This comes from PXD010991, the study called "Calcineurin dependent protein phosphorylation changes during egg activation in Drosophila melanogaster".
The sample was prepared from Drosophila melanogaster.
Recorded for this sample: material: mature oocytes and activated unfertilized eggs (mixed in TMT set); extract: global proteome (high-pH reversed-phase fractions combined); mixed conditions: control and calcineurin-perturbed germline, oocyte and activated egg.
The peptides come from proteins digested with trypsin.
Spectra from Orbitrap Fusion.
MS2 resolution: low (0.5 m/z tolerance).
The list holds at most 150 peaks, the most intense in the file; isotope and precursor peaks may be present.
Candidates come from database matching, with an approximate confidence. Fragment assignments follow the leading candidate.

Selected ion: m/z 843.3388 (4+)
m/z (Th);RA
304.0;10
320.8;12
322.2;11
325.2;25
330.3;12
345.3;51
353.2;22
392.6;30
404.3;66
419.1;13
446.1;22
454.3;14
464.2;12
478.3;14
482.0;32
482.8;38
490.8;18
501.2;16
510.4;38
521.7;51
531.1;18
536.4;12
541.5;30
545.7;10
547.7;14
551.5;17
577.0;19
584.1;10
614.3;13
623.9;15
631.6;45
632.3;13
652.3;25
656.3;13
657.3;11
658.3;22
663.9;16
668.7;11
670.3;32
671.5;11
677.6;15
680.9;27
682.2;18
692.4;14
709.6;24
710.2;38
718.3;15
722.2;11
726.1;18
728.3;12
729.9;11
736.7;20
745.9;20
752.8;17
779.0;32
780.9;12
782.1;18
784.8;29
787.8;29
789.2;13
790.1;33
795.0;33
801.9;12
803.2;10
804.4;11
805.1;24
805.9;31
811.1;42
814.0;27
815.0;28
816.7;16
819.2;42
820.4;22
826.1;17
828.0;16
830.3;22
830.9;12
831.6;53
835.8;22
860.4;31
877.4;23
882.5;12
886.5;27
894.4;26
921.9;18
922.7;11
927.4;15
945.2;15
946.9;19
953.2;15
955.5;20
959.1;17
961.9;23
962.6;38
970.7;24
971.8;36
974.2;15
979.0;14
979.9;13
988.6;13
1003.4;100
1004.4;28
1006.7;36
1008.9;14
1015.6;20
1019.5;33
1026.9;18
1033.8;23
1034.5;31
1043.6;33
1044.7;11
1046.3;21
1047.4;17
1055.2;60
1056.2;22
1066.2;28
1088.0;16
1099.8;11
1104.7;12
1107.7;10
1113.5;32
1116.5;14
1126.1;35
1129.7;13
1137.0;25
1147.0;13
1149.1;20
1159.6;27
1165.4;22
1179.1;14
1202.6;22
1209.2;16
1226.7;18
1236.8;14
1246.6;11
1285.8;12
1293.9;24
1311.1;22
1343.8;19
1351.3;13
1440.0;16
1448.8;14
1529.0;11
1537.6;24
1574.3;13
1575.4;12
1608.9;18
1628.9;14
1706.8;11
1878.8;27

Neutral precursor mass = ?
Taking the proton mass 1.00728 off the m/z and then multiplying by 4 gives 3369.326 Da.

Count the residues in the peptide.
29 residues long.

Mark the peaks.
404.3 (y4); 927.4 (y8); 1113.5 (y9 +W); 961.9 (y16²⁺); 1019.5 (y17²⁺ +D); 1055.2 (y18²⁺ +A); 1351.3 (y25²⁺); 345.3 (b1 +(tmt)-D); 670.3 (b4 +HST); 955.5 (b8); 478.3 (b8²⁺); 1448.8 (b13); 782.1 (b14²⁺ +N); 1129.7 (b20²⁺); 1015.6 (y9-H3PO4); 970.7 (y17-H3PO4²⁺); 454.3 (a2); 819.2 (prec-H3PO4⁴⁺); 671.5 (b4 iso1)

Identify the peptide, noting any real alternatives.
1) (tmt)-DHSTGGGNSGYADNNESNNHWNNS(ph)QGDGR: almost certain

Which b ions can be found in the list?
b1, b4, b8, b13, b14 and b20.

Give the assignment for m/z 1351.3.
It is y25²⁺ at m/z 1351.3: the last 25 residues (GGGNSGYADNNESNNHWNNSQGDGR), charge 2+.

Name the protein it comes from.
Caprin homolog (Capr, Q9I7D3), residues 775 to 803.